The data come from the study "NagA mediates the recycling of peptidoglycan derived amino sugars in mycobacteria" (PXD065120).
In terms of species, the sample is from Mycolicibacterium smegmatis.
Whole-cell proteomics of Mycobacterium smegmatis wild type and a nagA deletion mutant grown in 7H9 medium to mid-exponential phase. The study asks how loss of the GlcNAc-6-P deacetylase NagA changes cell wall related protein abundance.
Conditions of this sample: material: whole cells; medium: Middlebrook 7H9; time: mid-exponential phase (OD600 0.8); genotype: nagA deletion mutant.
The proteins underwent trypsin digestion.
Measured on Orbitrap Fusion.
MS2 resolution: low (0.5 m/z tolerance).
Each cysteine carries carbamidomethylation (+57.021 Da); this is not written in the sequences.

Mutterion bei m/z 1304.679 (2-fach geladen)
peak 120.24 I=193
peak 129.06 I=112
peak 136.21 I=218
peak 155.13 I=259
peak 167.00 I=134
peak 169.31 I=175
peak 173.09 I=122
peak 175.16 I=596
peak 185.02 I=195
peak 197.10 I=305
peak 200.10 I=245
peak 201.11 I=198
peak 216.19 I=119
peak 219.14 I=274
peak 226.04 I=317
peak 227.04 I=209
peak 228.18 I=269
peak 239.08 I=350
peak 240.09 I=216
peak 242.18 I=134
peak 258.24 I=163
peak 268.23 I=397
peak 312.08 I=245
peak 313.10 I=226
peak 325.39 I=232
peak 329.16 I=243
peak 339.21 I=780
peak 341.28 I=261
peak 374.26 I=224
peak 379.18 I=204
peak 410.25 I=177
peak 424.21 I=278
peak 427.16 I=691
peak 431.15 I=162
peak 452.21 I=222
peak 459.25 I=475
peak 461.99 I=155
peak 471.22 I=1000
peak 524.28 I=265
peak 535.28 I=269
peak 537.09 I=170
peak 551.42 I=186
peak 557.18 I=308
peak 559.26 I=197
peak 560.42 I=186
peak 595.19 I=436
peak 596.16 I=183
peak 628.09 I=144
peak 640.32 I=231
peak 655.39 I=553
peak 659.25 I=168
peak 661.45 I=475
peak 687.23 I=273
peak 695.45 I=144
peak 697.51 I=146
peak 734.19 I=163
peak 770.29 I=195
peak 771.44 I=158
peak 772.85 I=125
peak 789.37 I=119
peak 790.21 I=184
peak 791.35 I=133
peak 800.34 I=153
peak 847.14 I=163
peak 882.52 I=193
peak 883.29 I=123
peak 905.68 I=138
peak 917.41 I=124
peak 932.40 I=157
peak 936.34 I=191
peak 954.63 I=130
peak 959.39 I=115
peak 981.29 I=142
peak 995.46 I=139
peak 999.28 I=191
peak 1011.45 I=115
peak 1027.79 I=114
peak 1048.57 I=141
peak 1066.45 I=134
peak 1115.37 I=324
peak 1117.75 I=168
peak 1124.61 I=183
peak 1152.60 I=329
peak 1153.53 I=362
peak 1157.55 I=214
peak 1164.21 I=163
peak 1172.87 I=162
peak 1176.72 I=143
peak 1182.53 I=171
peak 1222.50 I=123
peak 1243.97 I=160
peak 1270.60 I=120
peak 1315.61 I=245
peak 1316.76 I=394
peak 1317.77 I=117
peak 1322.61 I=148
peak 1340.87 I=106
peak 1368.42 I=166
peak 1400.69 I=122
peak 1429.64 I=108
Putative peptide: PGLAIVESDEDVLLYDTGHIPGAVK, probability 0.99
Molecular formula: C117H186N28O39; Theoretical neutral mass: 2607.3432 Da; Intensity explained: 20%; Bond coverage: 11 of 24; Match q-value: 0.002; Measured neutral mass: 2607.343 Da; Residues the ladder does not order: P1-G2, E7-D9, D11-L13, Y15-I20, G22-K25
Explained peaks:
  129.06 y1-18
  136.21 Imm-Y
  155.13 b2
  228.18 y2-18
  268.23 b3
  339.21 b4
  374.26 y4
  424.21 a5
  452.21 b5
  471.22 y5
  551.42 b6
  882.52 b9
  1011.45 b10
  1157.55 y11
  1270.60 y12